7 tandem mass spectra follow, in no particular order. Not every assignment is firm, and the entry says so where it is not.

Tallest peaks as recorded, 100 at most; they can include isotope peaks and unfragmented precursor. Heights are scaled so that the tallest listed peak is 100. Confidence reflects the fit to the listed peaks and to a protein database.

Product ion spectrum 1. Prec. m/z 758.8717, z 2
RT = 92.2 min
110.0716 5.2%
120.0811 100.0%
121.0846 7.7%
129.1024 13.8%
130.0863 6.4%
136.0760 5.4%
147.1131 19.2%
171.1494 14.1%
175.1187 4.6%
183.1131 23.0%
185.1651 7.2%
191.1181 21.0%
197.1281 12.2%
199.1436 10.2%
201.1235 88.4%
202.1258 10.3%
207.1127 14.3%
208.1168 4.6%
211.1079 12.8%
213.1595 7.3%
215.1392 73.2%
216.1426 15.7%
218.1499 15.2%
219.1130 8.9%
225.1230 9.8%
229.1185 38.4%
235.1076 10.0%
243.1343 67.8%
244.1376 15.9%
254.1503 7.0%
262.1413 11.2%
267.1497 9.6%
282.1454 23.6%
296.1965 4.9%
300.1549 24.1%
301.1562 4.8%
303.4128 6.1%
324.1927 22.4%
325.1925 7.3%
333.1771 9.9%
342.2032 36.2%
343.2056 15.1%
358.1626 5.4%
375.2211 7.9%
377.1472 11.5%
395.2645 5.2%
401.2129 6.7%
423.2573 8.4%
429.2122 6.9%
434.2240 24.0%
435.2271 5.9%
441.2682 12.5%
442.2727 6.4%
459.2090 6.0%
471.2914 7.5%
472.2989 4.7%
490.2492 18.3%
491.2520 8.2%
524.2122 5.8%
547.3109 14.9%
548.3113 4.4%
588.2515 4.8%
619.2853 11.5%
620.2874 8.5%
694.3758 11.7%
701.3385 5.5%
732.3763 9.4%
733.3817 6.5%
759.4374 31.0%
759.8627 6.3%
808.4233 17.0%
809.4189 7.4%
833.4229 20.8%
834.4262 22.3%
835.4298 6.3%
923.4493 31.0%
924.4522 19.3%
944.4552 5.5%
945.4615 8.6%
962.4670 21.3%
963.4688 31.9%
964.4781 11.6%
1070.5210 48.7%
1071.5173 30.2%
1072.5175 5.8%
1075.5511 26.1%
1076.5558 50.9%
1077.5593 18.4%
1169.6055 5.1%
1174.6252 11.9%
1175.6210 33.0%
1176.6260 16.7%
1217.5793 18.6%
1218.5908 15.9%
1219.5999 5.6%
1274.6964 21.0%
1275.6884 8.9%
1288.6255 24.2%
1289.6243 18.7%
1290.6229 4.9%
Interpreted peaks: 147.1131 y(1), 218.1499 y(2), 333.1771 y(3), 434.2240 y(4), 547.3109 y(5), 694.3758 y(6), 808.4233 y(7), 923.4493 y(8), 1070.5210 y(9), 1217.5793 y(10), 1288.6255 y(11), 229.1185 b(2), 300.1549 b(3), 129.1024 y(1)-H2O, 130.0863 y(1)-NH3, 211.1079 b(2)-H2O, 282.1454 b(3)-H2O, 429.2122 b(4)-H2O, 201.1235 a(2), 377.1472 int(FN(deam)N), 524.2122 int(FFN(deam)N), 120.0811 Imm-F, 121.0846 Imm-F iso1, 202.1258 a(2) iso1, 301.1562 b(3) iso1, 435.2271 y(4) iso1, 548.3113 y(5) iso1, 924.4522 y(8) iso1, 1071.5173 y(9) iso1, 1072.5175 y(9) iso2, 1218.5908 y(10) iso1, 1219.5999 y(10) iso2, 1289.6243 y(11) iso1, 1290.6229 y(11) iso2
Suggested sequence: EVAFFN(deam)NFLTDAK (0.95)

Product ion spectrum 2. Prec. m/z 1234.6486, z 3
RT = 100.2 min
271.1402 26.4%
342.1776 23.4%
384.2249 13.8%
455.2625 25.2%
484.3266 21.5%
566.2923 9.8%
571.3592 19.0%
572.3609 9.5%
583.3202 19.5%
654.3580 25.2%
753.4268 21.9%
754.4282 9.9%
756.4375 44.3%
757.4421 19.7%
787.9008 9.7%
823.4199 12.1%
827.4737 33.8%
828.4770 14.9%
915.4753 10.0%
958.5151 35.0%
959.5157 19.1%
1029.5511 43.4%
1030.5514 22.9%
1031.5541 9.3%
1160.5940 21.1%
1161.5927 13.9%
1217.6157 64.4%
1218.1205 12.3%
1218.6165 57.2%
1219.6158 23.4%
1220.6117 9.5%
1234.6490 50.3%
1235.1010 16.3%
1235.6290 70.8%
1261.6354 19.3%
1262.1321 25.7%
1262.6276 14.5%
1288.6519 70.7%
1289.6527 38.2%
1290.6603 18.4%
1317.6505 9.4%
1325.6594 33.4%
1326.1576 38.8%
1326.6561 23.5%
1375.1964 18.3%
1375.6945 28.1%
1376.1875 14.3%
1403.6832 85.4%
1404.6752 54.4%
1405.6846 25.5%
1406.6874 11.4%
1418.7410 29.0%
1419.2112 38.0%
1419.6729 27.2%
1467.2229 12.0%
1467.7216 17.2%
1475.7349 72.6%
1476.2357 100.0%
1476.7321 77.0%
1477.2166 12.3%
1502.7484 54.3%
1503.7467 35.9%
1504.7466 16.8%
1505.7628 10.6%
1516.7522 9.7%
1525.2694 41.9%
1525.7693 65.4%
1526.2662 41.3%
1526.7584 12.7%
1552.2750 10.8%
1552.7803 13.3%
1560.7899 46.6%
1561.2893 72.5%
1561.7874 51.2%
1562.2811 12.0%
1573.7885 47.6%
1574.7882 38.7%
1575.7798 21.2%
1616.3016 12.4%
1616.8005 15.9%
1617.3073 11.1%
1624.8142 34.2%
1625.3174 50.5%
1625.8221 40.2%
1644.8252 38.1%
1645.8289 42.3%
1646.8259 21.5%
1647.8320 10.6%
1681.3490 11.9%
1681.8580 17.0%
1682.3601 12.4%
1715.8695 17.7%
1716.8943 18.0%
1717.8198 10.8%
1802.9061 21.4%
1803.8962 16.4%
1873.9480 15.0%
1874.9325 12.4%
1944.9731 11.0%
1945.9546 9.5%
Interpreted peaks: 484.3266 y(4), 571.3592 y(5), 1261.6354 y(25)++, 1325.6594 y(26)++, 1375.1964 y(27)++, 271.1402 b(3), 753.4268 y(7)-NH3, 1560.7899 y(15)-H2O, 1234.6490 p+++, 572.3609 y(5) iso1, 754.4282 y(7)-NH3 iso1, 1262.1321 y(25)++ iso1, 1262.6276 y(25)++ iso2, 1326.1576 y(26)++ iso1, 1326.6561 y(26)++ iso2, 1375.6945 y(27)++ iso1, 1376.1875 y(27)++ iso2, 1561.7874 y(15)-H2O iso1
Suggested sequence: AQAVLQAVTAVQTANTPLSGTTVSESAVTPAQSPVLR with a calcium ion in place of two protons (+37.947 Da); the site is not settled (0.40)

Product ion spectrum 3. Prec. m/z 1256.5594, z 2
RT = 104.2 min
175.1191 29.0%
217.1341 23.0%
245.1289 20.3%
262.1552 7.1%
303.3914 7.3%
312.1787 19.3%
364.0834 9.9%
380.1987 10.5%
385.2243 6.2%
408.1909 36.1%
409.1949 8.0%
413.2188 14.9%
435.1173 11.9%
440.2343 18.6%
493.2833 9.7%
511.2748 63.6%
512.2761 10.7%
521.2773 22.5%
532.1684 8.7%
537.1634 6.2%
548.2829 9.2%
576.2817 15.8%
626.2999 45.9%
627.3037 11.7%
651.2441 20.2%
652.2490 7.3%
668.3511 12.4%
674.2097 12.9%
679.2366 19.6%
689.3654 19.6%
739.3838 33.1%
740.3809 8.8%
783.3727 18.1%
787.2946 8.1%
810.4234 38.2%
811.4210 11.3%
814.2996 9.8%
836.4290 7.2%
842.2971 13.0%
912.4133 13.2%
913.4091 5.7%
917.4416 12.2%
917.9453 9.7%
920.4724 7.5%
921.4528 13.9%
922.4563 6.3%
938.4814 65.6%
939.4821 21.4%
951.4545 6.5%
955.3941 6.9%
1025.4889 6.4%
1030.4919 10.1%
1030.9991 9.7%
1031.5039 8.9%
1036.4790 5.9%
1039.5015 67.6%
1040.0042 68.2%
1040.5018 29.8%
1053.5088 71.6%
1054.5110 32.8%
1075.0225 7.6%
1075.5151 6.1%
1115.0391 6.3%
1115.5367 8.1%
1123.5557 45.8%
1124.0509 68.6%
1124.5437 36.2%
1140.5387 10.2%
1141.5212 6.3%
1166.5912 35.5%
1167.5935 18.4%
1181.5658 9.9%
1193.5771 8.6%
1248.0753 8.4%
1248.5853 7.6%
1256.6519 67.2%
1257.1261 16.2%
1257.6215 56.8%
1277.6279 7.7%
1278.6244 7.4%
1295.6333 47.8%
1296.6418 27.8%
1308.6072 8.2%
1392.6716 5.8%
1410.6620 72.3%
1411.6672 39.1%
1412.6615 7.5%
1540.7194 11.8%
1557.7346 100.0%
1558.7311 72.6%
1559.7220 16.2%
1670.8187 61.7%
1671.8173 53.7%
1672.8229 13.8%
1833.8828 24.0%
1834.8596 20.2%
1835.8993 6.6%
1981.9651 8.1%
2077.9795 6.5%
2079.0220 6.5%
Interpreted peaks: 175.1191 y(1), 312.1787 y(2), 440.2343 y(3), 511.2748 y(4), 626.2999 y(5), 739.3838 y(6), 810.4234 y(7), 938.4814 y(8), 1053.5088 y(9), 1166.5912 y(10), 1295.6333 y(11), 1410.6620 y(12), 1557.7346 y(13), 1670.8187 y(14), 1833.8828 y(15), 917.4416 y(15)++, 2077.9795 y(17), 1039.5015 y(17)++, 1075.0225 y(18)++, 1123.5557 y(19)++, 364.0834 b(3), 435.1173 b(4), 532.1684 b(5), 679.2366 b(6), 842.2971 b(7), 955.3941 b(8), 920.4724 y(8)-H2O, 921.4528 y(8)-NH3, 1036.4790 y(9)-NH3, 1277.6279 y(11)-H2O, 1540.7194 y(13)-NH3, 1030.4919 y(17)-H2O++, 651.2441 a(6), 217.1341 int(PF-CO), 245.1289 int(PF), 408.1909 int(PFY), 413.2188 int(PAPF), 521.2773 int(PFYL), 576.2817 int(PAPFY), 689.3654 int(PAPFYL), 783.3727 int(PFYLFD), 409.1949 int(PFY) iso1, 512.2761 y(4) iso1, 627.3037 y(5) iso1, 652.2490 a(6) iso1, 740.3809 y(6) iso1, 811.4210 y(7) iso1, 917.9453 y(15)++ iso1, 922.4563 y(8)-NH3 iso1, 939.4821 y(8) iso1, 1030.9991 y(17)-H2O++ iso1, 1031.5039 y(17)-H2O++ iso2, 1040.0042 y(17)++ iso1, 1040.5018 y(17)++ iso2, 1054.5110 y(9) iso1, 1075.5151 y(18)++ iso1, 1124.0509 y(19)++ iso1, 1124.5437 y(19)++ iso2, 1167.5935 y(10) iso1, 1278.6244 y(11)-H2O iso1, 1296.6418 y(11) iso1, 1411.6672 y(12) iso1, 1412.6615 y(12) iso2, 1558.7311 y(13) iso1, 1559.7220 y(13) iso2, 1671.8173 y(14) iso1, 1672.8229 y(14) iso2
Suggested sequence: C(triox)DPAPFYLFDEIDQALDAQHR (0.90)

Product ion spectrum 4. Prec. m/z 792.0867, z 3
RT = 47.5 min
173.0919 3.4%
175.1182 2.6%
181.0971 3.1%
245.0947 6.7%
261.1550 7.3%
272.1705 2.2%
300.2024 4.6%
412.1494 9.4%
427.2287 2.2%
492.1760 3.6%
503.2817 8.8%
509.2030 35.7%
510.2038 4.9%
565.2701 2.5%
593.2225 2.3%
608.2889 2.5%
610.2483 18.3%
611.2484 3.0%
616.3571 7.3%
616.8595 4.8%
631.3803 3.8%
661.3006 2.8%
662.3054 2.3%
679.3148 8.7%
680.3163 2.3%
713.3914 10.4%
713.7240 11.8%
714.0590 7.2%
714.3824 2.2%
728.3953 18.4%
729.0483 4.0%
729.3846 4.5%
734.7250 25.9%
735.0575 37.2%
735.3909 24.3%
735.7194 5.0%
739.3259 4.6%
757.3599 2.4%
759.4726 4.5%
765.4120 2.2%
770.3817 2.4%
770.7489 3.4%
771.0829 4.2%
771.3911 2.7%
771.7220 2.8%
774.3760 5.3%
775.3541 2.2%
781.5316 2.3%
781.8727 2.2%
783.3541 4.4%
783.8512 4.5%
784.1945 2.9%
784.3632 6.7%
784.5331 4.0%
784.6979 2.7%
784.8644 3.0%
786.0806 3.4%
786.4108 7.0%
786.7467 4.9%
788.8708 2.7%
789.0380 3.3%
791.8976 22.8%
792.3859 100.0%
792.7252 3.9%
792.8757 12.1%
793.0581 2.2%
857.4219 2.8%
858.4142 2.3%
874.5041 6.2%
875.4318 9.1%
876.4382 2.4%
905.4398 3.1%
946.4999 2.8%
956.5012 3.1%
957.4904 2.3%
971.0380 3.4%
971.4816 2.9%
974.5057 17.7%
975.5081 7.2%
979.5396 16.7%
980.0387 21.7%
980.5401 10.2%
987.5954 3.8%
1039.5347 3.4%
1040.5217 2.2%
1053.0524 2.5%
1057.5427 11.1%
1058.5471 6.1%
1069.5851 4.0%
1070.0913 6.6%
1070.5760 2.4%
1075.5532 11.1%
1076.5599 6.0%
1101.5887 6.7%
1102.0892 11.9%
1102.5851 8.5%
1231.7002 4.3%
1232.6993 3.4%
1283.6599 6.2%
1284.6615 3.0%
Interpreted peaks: 503.2817 y(5), 631.3803 y(6), 759.4726 y(7), 874.5041 y(8), 987.5954 y(9), 1231.7002 y(11), 616.3571 y(11)++, 979.5396 y(18)++, 1053.0524 y(19)++, 1101.5887 y(20)++, 734.7250 y(20)+++, 173.0919 b(2), 757.3599 b(7), 971.0380 y(18)-NH3++, 1069.5851 y(20)-CH4SO++, 770.7489 p-CH4SO+++, 786.0806 p-H2O+++, 786.4108 p-NH3+++, 616.8595 y(11)++ iso1, 735.0575 y(20)+++ iso1, 735.3909 y(20)+++ iso2, 735.7194 y(20)+++ iso3, 771.0829 p-CH4SO+++ iso1, 786.7467 p-NH3+++ iso1, 980.0387 y(18)++ iso1, 980.5401 y(18)++ iso2, 1070.0913 y(20)-CH4SO++ iso1, 1102.0892 y(20)++ iso1, 1102.5851 y(20)++ iso2, 1232.6993 y(11) iso1
Suggested sequence: ATPM(ox)PSRPSTTPFIDKKPTSAK (0.99)

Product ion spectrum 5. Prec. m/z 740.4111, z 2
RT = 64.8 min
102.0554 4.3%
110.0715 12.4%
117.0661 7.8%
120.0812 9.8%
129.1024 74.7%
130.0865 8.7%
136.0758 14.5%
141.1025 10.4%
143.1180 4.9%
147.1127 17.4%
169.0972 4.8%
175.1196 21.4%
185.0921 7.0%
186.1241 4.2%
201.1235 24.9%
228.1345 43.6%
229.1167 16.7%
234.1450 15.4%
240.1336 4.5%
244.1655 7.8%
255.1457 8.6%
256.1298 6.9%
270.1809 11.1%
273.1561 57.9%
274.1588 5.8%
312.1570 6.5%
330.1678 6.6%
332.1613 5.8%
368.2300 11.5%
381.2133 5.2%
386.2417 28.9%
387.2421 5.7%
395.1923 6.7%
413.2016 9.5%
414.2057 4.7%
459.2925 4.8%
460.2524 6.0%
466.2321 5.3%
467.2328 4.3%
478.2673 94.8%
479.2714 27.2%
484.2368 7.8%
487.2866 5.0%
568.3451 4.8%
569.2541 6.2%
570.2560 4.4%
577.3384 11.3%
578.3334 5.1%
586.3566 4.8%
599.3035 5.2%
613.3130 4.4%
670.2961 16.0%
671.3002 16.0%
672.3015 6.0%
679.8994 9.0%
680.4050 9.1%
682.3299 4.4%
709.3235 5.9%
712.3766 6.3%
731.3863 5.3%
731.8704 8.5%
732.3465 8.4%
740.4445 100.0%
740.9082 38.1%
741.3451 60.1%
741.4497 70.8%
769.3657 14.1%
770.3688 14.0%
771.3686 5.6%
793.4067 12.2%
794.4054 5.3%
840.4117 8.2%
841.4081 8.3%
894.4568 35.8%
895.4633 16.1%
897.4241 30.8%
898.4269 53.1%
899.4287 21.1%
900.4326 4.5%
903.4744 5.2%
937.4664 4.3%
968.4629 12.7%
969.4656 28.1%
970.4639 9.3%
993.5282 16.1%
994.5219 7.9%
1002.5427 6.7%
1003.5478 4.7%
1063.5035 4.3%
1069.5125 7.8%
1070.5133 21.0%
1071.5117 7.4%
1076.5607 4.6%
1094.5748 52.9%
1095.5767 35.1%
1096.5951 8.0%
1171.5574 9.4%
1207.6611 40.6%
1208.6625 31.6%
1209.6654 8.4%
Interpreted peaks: 147.1127 y(1), 234.1450 y(2), 381.2133 y(3), 478.2673 y(4), 577.3384 y(5), 793.4067 y(7), 894.4568 y(8), 993.5282 y(9), 1094.5748 y(10), 1207.6611 y(11), 273.1561 b(2), 386.2417 b(3), 487.2866 b(4), 586.3566 b(5), 903.4744 b(8), 1002.5427 b(9), 129.1024 y(1)-H2O, 130.0865 y(1)-NH3, 460.2524 y(4)-H2O, 1076.5607 y(10)-H2O, 255.1457 b(2)-H2O, 256.1298 b(2)-NH3, 368.2300 b(3)-H2O, 568.3451 b(5)-H2O, 117.0661 a(1), 459.2925 a(4), 201.1235 int(TV), 229.1167 int(EV), 332.1613 int(PFS), 413.2016 int(SEVP), 102.0554 Imm-E, 120.0812 Imm-F, 274.1588 b(2) iso1, 387.2421 b(3) iso1, 414.2057 int(SEVP) iso1, 479.2714 y(4) iso1, 794.4054 y(7) iso1, 895.4633 y(8) iso1, 1003.5478 b(9) iso1, 1095.5767 y(10) iso1, 1208.6625 y(11) iso1, 1209.6654 y(11) iso2
Suggested sequence: (cam)-SKITVTSEVPFSK (0.70)

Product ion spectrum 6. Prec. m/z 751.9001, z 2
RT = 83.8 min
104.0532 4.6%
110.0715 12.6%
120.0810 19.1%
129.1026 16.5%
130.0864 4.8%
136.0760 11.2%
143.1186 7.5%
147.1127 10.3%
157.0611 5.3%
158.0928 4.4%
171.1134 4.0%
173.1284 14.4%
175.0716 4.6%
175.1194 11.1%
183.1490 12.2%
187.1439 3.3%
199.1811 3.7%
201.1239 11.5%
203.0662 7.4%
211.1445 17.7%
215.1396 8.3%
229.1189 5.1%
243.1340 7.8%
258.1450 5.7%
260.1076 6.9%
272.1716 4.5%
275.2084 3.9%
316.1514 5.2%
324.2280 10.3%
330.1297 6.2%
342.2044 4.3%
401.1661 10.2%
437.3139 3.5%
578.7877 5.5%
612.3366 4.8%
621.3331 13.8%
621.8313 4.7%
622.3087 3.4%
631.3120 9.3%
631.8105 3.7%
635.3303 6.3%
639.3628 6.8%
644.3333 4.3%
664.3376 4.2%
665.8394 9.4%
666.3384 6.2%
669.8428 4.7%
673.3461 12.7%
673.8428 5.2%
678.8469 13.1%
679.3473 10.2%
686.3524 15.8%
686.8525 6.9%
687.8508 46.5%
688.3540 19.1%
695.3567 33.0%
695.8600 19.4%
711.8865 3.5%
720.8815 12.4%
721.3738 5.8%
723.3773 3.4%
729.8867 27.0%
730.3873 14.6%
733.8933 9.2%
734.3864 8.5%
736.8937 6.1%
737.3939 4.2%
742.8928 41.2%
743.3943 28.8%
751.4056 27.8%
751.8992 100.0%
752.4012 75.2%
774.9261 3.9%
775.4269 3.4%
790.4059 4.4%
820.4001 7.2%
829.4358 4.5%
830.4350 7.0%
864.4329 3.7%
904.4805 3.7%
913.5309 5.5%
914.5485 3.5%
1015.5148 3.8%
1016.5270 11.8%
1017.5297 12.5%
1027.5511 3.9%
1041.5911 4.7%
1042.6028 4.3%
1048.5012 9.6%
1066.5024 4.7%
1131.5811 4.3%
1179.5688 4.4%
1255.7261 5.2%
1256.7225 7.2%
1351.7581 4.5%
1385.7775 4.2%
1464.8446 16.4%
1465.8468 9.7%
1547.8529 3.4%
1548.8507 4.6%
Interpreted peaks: nothing assigned
Suggested sequence: no confident match

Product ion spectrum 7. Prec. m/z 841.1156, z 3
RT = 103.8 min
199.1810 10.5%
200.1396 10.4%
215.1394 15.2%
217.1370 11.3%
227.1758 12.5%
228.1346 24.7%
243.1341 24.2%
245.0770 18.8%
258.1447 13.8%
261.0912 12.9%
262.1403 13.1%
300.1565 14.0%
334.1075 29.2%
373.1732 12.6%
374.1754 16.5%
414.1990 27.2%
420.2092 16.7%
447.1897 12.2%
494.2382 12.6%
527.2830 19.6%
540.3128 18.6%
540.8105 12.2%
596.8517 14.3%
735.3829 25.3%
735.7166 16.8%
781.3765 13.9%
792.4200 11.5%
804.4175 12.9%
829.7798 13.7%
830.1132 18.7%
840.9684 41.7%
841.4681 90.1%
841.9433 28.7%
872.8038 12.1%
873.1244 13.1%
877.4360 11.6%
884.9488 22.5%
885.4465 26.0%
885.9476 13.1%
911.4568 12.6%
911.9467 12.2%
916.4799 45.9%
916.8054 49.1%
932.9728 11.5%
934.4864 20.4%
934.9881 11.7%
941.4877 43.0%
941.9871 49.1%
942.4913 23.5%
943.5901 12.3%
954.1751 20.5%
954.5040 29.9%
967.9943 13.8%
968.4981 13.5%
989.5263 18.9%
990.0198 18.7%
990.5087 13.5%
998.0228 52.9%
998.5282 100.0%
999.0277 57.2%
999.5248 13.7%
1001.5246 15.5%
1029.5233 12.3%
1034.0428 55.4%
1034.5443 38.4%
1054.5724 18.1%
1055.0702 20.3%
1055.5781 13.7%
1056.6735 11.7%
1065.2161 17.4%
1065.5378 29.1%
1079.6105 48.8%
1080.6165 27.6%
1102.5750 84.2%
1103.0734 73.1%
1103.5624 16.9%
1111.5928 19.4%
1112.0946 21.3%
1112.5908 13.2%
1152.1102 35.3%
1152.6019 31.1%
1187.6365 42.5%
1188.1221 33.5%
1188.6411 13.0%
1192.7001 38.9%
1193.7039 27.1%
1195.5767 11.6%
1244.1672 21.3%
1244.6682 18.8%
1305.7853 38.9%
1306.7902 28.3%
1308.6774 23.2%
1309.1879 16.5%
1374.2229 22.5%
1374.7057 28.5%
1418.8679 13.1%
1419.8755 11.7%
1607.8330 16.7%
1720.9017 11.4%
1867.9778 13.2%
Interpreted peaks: 884.9488 y(15)++, 941.4877 y(16)++, 998.0228 y(17)++, 1054.5724 y(18)++, 1111.5928 y(19)++, 300.1565 b(3), 414.1990 b(4), 527.2830 b(5), 258.1447 y(2)-NH3, 932.9728 y(16)-NH3++, 989.5263 y(17)-NH3++, 885.4465 y(15)++ iso1, 885.9476 y(15)++ iso2, 941.9871 y(16)++ iso1, 942.4913 y(16)++ iso2, 990.0198 y(17)-NH3++ iso1, 998.5282 y(17)++ iso1, 999.0277 y(17)++ iso2, 999.5248 y(17)++ iso3, 1055.0702 y(18)++ iso1, 1055.5781 y(18)++ iso2, 1112.0946 y(19)++ iso1, 1112.5908 y(19)++ iso2
Suggested sequence: ADLNIILSSPEQLELFLLAQQK and a calcium ion in place of two protons (+37.947 Da), position not fixed by the fragments (0.40)

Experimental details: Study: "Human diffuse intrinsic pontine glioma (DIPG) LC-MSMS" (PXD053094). The sample was prepared from Homo sapiens. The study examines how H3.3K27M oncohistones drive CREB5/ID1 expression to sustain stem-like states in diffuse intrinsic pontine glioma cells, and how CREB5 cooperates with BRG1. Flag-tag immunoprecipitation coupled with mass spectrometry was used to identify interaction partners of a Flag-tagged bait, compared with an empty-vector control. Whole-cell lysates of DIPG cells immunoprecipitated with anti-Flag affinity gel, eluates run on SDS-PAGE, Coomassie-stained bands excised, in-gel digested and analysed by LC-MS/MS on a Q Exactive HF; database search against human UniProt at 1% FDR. The sample: material: anti-Flag immunoprecipitate from whole-cell lysate; extract: Flag affinity pull-down, SDS-PAGE gel bands. Proteins were digested with trypsin. Note that the data were acquired on Q Exactive HF with HCD fragmentation.